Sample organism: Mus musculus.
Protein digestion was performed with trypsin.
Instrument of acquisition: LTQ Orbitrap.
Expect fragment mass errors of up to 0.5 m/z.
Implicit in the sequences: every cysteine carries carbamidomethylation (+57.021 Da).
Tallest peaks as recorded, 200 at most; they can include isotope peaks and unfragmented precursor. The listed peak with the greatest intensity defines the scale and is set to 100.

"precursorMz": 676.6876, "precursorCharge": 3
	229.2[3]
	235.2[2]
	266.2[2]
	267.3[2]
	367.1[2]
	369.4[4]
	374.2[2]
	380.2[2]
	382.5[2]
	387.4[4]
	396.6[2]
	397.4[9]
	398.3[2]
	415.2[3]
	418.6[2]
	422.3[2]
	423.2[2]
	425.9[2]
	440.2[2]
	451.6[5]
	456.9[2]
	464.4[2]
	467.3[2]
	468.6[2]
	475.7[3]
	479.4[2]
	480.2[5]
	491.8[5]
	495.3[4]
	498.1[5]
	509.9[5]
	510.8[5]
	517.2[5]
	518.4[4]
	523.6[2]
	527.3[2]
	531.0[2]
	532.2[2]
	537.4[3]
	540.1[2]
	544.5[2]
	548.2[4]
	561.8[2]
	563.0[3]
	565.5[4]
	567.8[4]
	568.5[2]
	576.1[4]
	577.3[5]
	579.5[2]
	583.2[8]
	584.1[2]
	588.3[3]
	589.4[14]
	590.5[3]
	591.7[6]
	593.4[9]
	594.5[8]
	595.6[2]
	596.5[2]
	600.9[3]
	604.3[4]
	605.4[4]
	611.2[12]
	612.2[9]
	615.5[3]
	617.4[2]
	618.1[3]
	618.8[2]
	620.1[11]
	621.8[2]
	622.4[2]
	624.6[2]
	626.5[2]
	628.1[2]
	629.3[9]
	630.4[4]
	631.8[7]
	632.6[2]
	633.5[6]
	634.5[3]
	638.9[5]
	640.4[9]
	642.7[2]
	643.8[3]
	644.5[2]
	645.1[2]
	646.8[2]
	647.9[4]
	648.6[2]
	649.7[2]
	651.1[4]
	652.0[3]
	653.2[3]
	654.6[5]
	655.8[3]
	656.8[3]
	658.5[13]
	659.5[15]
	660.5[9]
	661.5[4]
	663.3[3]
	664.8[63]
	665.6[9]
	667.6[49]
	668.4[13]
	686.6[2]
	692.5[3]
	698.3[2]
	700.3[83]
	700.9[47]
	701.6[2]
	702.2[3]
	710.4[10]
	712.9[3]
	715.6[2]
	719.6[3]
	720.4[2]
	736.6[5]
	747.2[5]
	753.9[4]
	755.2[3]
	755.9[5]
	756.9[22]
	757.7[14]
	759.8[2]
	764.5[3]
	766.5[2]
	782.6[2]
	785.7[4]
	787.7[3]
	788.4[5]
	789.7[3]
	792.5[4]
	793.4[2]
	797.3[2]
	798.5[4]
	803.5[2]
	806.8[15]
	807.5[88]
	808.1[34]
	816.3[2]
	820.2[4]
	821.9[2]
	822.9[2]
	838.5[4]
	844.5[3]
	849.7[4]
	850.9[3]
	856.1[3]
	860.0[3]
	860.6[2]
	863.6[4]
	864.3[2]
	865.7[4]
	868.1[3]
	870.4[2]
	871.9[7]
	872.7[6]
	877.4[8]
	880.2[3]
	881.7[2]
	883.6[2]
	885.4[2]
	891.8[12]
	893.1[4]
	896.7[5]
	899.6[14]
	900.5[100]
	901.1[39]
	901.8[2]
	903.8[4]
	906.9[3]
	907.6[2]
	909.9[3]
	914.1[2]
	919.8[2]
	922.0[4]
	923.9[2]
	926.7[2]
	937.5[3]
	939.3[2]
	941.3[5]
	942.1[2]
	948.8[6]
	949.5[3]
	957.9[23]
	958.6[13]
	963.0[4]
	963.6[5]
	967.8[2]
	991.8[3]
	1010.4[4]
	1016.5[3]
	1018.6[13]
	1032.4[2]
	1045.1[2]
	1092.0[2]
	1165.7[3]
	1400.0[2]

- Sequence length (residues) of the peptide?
  18 residues in total.

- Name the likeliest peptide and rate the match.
  LDGETIPHFPANQEVLNK[+6.0201]
Confidence in the match: 0.99
Runners-up: none

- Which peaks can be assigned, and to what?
  229.2 [b2]; 415.2 [b4]; 583.2 [y10++]; 611.2 [b6-H2O]; 629.3 [b6]; 630.4 [b6 isotope]; 700.3 [y12++]; 756.9 [y13++]; 807.5 [y14++]; 891.8 [y16-H2O++]; 900.5 [y16++]; 957.9 [y17++]; 1018.6 [y9]